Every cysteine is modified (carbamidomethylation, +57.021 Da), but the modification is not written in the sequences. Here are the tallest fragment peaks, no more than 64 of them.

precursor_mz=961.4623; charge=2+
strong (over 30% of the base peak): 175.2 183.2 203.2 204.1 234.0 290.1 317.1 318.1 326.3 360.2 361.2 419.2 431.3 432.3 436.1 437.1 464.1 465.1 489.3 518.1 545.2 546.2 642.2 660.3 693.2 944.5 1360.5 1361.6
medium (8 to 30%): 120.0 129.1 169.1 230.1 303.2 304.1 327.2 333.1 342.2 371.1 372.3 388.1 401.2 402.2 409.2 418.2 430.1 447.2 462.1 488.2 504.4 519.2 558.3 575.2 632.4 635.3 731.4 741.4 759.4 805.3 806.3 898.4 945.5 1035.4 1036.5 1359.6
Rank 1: SDNFVPIDTEAVSKEDR
Reliability: almost certain, 99%
Theoretical neutral mass: 1920.9065 Da
Precursor neutral mass: 1920.910 Da
Residues the ladder does not order: S1-D2, T9-K14
What each peak is:
m/z 120.0: imm. F
m/z 175.2: y1
m/z 203.2: b2
m/z 290.1: y2
m/z 317.1: b3
m/z 401.2: y3-H2O
m/z 419.2: y3
m/z 436.1: a4
m/z 447.2: b4-NH3
m/z 464.1: b4
m/z 518.1: y9^2+
m/z 545.2: b5-H2O
m/z 546.2: b5-NH3
m/z 575.2: y10^2+
m/z 642.2: b6-H2O
m/z 660.3: b6
m/z 1359.6: y12

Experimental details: The sample was sourced from Salmonella phage SPN3US. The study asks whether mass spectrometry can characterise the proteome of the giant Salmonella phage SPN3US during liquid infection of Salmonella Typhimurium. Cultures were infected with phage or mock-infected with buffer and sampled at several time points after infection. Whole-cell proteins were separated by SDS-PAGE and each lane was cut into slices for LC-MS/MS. Sample conditions: material: cells; medium: M9CA medium with glucose. Digestion of the proteins employed trypsin. MS instrument: Orbitrap Fusion Lumos. Fragments were measured at unit resolution, so match them within 0.5 m/z.